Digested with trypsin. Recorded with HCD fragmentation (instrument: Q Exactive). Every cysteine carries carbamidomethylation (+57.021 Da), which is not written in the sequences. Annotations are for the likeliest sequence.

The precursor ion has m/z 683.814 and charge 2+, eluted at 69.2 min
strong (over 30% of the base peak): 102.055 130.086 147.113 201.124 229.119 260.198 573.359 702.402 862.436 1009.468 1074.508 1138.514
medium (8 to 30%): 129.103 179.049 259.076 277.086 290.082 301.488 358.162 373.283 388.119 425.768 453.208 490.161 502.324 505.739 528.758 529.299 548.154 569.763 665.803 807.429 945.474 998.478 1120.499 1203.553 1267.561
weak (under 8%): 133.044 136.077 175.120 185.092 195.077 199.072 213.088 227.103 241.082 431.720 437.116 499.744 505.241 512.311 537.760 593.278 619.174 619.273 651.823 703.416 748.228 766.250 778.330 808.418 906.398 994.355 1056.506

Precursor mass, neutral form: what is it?
Neutral mass: 1365.613 Da; formula: (m/z − 1.00728) × 2.

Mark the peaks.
{"147.113": "y1 +K", "260.198": "y2 +I", "373.283": "y3 +I", "502.324": "y4 +E", "573.359": "y5 +A", "702.402": "y6 +E", "862.436": "y7 +C", "431.720": "y7 2+", "1009.468": "y8 +M[Oxidation]", "505.241": "y8 2+", "1138.514": "y9 +E", "569.763": "y9 2+", "1267.561": "y10 +E", "229.119": "b2 +VE", "358.162": "b3 +E", "994.355": "b8", "129.103": "y1-H2O", "130.086": "y1-NH3", "945.474": "y8-CH4SO", "1120.499": "y9-H2O", "537.760": "y9-CH4SO 2+", "1203.553": "y10-CH4SO", "201.124": "a2", "259.076": "int(EM[Oxidation]-H2O)", "277.086": "int(EM[Oxidation])", "290.082": "int(CE)", "437.116": "int(EM[Oxidation]C)", "490.161": "int(CEAE)", "102.055": "immonium E", "133.044": "immonium C(cam)"}

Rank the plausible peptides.
* VEEM[Oxidation]CEAEIIK	0.99

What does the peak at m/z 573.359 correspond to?
The identity of the m/z 573.359 peak is y5: the last 5 residues (AEIIK), charge 1+.

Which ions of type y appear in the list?
y1, y2, y3, y4, y5, y6, y7, y8, y9 and y10.

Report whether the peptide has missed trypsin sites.
None present.